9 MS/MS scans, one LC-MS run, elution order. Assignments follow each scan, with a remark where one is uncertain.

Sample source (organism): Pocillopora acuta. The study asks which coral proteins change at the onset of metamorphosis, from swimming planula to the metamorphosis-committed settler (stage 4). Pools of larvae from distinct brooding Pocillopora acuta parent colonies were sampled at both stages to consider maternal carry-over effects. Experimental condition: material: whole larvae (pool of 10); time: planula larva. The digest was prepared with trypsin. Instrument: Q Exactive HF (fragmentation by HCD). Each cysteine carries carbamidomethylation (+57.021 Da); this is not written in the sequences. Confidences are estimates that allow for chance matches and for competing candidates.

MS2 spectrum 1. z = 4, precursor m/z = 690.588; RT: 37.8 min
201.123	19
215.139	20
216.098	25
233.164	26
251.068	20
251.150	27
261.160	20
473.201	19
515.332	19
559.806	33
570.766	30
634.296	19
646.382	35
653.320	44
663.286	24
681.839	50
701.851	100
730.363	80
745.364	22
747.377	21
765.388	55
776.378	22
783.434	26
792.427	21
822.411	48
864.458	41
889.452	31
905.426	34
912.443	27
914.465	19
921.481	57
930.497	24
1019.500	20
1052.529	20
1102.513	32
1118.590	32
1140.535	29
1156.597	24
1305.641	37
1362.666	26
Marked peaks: y4 at 515.33; y5 at 646.38; y6 at 783.43; y7 at 930.50; y10 at 1305.64; y10^2 at 653.32; y11^2 at 701.85; b2 at 251.15; b7 at 765.39; b8 at 864.46; b14^2 at 776.38; b7-H2O at 747.38; PPYD internal at 473.20
Possible peptides:
#1 LHENTIGVMTNFPPYDFHMLNLR | low

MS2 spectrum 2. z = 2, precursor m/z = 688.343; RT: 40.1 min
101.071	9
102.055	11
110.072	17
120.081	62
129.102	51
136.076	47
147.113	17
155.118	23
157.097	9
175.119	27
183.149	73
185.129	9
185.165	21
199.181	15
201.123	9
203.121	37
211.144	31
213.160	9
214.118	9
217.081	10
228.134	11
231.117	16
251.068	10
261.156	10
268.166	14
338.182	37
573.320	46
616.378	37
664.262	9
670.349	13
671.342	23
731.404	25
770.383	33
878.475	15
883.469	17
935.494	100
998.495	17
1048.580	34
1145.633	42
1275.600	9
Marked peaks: y1 at 175.12; y2 at 338.18; y6 at 770.38; y7 at 883.47; y8 at 998.50; y11 at 1275.60; b2 at 157.10; b3 at 214.12; a2 at 129.10; imm F at 120.08; imm Y at 136.08
Possible peptides:
#1 VGGYDLGFLDYR via the M+1 peak | very high
Elemental formula: C64H91N15O19; Cleavages seen: 8 of 11

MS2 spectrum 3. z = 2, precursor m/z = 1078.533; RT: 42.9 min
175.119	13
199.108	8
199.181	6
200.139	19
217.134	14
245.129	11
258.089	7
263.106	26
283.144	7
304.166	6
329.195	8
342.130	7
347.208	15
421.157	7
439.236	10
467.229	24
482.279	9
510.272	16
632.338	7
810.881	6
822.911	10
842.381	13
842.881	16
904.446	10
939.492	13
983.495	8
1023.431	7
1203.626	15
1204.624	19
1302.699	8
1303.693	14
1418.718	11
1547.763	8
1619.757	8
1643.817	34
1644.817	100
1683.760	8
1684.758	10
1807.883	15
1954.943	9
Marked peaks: y1 at 175.12; y9 at 983.50; y15 at 1683.76; y15^2 at 842.38; y15-CH4SO at 1619.76; a2 at 199.18; y15^2 M+1 at 842.88; y15 M+1 at 1684.76
Possible peptides:
#1 IIPFPTEDEESGSIM(+15.99)LGFR via the M+2 peak | low

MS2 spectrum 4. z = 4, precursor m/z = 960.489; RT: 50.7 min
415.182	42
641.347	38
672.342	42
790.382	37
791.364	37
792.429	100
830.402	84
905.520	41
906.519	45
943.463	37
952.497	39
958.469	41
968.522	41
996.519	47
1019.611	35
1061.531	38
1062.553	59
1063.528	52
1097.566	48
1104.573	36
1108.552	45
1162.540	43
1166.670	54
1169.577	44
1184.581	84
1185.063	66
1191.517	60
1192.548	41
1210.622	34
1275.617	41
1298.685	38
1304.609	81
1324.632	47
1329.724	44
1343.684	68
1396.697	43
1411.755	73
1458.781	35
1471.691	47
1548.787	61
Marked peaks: y8 at 968.52; y9 at 1097.57; y10 at 1210.62; y11^2 at 641.35; y12 at 1396.70; y18^2 at 996.52; b4 at 415.18; b11 at 1191.52; b12 at 1304.61; b18^2 at 958.47; y17-NH3^2 at 952.50; b9-H2O at 943.46
Possible peptides:
#1 VAEDVGFDKDDIPDLSKAPNSLLDALENHLQSLEK via the M+3 peak | high
Elemental formula: C167H267N43O60; Cleavages seen: 10 of 34

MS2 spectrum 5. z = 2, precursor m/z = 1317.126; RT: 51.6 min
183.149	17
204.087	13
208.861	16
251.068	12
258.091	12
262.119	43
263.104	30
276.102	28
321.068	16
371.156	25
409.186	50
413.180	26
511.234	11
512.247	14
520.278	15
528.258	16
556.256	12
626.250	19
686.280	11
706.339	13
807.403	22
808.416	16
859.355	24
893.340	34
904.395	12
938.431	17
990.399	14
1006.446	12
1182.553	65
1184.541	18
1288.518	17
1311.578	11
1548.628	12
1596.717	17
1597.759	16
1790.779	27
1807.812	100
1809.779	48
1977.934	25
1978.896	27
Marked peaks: y4 at 520.28; y6 at 706.34; y7 at 807.40; y8 at 938.43; y10 at 1182.55; y11 at 1311.58; y14 at 1596.72; y16 at 1807.81; y16^2 at 904.40; y18 at 1977.93; b2 at 262.12; b3 at 409.19; b4 at 556.26; y16-NH3 at 1790.78; b7-NH3 at 808.42; a4 at 528.26; PNGNNE internal at 626.25
Possible peptides:
#1 FNFFVGLPNGNNEPFMTADMEIK via the M+1 peak | high
Elemental formula: C120H174N28O35S2; Cleavages seen: 12 of 22

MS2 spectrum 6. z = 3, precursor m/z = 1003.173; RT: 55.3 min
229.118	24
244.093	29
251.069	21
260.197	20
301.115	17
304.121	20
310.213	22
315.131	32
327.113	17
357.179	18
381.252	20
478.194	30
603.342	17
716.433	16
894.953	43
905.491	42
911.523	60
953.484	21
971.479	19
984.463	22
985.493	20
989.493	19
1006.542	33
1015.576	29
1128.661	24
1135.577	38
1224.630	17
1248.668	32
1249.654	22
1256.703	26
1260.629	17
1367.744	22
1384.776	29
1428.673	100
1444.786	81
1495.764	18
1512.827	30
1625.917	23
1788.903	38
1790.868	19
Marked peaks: y7 at 905.49; y8 at 1006.54; y9 at 1135.58; y10 at 1248.67; y12 at 1444.79; y15 at 1788.90; y15^2 at 894.95; b2 at 229.12; b3 at 357.18; b9 at 989.49; b9-H2O at 971.48; QGD internal at 301.12; PVI internal at 310.21
Possible peptides:
#1 DLQGDFLSLLDPSCPVIETPTHYIFK via the M+2 peak | high
Elemental formula: C138H209N31O42S; Cleavages seen: 9 of 25

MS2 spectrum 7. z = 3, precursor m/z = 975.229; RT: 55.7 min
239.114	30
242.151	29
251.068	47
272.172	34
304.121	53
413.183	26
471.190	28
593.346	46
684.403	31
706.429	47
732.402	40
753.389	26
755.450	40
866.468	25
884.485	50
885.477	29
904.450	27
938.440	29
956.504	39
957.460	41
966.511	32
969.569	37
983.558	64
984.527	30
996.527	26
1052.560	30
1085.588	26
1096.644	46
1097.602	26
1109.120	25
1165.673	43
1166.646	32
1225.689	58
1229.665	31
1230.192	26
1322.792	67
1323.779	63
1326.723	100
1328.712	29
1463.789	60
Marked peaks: y2 at 272.17; y6 at 684.40; y7 at 755.45; y8 at 884.49; y9 at 983.56; y10 at 1096.64; y11 at 1225.69; y12 at 1326.72; y13 at 1463.79; y13^2 at 732.40; y20^2 at 1109.12; y21^2 at 1165.67; b5 at 593.35; b6 at 706.43; y8-H2O at 866.47; y9-NH3 at 966.51; TH internal at 239.11; QL internal at 242.15
Possible peptides:
#1 LLTHQLLLTALELHTELVEAGLEIPR via the M+1 peak | high
Elemental formula: C133H224N34O39; Cleavages seen: 11 of 25

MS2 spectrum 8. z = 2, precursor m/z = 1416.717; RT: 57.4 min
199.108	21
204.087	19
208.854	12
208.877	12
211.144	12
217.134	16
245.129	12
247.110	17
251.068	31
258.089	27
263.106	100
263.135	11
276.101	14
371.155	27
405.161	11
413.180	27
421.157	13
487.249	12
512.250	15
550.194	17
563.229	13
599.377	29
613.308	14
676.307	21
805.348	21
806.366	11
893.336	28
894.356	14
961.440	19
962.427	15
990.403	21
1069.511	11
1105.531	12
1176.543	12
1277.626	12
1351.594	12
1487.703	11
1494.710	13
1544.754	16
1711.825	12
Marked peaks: y5 at 599.38; b4 at 563.23; b5 at 676.31; b6 at 805.35; b8 at 961.44; b21^2 at 1277.63
Possible peptides:
#1 YDFHLEGVVDCPEFLVYFPLLEK via the M+3 peak | moderate

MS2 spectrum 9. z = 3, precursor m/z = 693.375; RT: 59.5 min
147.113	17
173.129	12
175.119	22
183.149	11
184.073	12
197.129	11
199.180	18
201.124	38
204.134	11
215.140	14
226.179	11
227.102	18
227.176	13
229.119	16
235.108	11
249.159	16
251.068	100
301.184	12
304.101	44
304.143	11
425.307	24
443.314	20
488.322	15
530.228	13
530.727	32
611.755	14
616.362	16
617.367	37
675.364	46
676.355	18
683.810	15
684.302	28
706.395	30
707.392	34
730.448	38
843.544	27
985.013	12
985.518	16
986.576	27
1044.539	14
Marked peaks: y1 at 175.12; y4 at 488.32; y5 at 617.37; y6 at 730.45; y7 at 843.54; a2 at 249.16
Possible peptides:
#1 YLYNEPDPEILLESLLR via the M+1 peak | moderate
#2 YLYN(+0.98)EPDPEILLESLLR | very low
The extra dalton could be deamidation or an isotope peak.